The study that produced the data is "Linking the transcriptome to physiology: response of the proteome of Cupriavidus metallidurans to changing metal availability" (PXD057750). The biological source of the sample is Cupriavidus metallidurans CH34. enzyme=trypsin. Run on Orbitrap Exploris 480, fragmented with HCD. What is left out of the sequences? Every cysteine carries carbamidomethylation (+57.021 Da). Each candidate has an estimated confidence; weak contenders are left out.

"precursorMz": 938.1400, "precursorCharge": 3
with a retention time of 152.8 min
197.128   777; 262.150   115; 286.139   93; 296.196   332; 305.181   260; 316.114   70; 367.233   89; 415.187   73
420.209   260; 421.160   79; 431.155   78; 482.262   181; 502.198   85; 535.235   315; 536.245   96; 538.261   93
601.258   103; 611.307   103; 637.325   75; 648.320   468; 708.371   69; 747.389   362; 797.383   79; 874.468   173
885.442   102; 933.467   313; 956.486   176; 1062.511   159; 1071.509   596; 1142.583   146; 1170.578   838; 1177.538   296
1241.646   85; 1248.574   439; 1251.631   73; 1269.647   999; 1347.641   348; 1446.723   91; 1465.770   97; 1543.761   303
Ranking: {"DTFGILTHADVVPVVADEWVLDDGTK": "99%"}
Modifications: none
Chemical formula: C127H194N30O42
Error: +0.5 ppm
Matched intensity: 89%
Protein: Peptidase M20 dimerisation domain-containing protein (Rmet_4890, Q1LDM4)
Position in protein: 165-190
Taxon: Cupriavidus metallidurans
Precursor neutral mass: 2811.398 Da
Identified fragments: y3+ (305.18), y4+ (420.21), y5+ (535.24), y6+ (648.32), y7+ (747.39), y8+ (933.47), y9+ (1062.51), y10+ (1177.54), y11+ (1248.57), y12+ (1347.64), y13+ (1446.72), y14+ (1543.76), b8+ (885.44), b9+ (956.49), b10+ (1071.51), b11+ (1170.58), b12+ (1269.65), b14+ (1465.77), b12-H2O+ (1251.63), a11+ (1142.58), a12+ (1241.65), int(VP) (197.13), int(ADV) (286.14), int(VVP) (296.20), int(ADE) (316.11), int(PVVA) (367.23), int(DEW) (431.16), int(PVVAD) (482.26), int(PVVADE) (611.31)